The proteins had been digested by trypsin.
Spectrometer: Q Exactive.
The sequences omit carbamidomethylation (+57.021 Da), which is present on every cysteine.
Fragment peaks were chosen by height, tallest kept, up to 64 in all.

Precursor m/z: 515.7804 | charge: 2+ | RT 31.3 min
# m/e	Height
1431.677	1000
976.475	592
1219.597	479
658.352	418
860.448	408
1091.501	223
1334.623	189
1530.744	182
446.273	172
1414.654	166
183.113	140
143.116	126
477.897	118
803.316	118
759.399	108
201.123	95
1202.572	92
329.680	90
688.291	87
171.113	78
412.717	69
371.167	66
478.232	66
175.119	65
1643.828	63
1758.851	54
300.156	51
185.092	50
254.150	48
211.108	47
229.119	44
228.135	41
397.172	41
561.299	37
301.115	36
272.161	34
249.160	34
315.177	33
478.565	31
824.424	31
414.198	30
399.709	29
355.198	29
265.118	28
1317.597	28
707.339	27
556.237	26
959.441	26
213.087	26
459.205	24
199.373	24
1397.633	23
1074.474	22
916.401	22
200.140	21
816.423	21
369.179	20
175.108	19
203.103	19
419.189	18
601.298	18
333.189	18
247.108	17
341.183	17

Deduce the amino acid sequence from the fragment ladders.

Converting the precursor at m/z 515.7804 (2+) to neutral mass gives 1029.546 Da.

From a start of water plus a proton (19.018), the y ions read from the C-terminal end:
y1 175.119: +156.101 = R
y3 333.189: +158.070 = a gap that could be A + S, or G + T
y4 446.273: +113.084 = L/I
y5 561.299: +115.026 = D
y6 658.352: +97.053 = P
y7 759.399: +101.047 = T
y8 860.448: +101.049 = T
Delta (MH+ - last y): 170.11 = a gap that could be A + V, or G + L/I

b series, N-terminal end first, starting from the mass of a proton (1.007):
b2 171.113: +170.106 = a gap that could be A + V, or G + L/I
b3 272.161: +101.048 = T

Sequence with mass gaps: [gap 170.106]TTPDL[gap 158.070]R. L = Leu or Ile.

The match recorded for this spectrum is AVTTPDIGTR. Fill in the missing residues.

Gap 170.106 -> AV (170.106)
Gap 158.070 -> GT (158.069)
Total: 1029.545 Da calculated, 1029.546 Da from the precursor.

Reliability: high
Identified fragments:
* 658.352 = y6
* 860.448 = y8
* 446.273 = y4
* 143.116 = a2
* 759.399 = y7
* 329.680 = y6(2+)
* 171.113 = b2
* 175.119 = y1
* 300.156 = int TTP
* 254.150 = b3-H2O
* 561.299 = y5
* 272.161 = b3
* 315.177 = y3-H2O
* 355.198 = b4-H2O
* 333.189 = y3